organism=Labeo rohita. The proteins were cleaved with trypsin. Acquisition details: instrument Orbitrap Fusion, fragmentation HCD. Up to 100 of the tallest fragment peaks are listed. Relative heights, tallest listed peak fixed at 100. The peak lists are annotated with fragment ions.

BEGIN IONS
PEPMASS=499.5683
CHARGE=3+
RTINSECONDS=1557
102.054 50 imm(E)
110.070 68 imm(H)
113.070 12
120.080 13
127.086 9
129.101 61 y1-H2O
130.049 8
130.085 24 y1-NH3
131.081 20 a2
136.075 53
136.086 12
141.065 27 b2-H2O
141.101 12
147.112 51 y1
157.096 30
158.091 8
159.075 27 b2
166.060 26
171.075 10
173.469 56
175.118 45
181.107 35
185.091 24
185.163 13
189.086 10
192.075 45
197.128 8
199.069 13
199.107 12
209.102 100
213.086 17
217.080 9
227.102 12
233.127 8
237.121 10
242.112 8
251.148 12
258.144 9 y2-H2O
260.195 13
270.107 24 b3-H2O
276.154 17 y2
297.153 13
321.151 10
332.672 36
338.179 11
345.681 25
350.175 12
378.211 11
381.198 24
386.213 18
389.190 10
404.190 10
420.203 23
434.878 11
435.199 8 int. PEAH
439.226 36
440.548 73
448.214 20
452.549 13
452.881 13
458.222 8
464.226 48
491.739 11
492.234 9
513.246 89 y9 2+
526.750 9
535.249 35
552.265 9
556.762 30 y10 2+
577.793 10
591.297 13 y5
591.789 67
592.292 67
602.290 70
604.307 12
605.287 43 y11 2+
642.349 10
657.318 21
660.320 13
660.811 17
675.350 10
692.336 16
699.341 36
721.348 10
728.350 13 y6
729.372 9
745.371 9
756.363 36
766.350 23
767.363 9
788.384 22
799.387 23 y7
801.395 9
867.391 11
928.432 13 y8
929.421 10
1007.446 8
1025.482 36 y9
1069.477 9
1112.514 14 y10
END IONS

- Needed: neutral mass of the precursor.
  By the relation M = (m/z − 1.00728) × 3, M is 1495.683 Da.

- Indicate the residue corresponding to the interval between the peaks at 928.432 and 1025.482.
  The distance between the peaks is 97.050, which fits the residue mass of proline (P), 97.053.

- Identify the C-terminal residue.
  K (lysine).

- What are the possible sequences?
  ASEPSPEAHSDLEK
Estimated confidence: confident
Runners-up: -

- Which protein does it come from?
  Cell cycle progression protein 1 (H4Q32_017659, A0ABQ8LY20), residues 42 to 55; the same sequence is also encoded elsewhere (other genes: 1).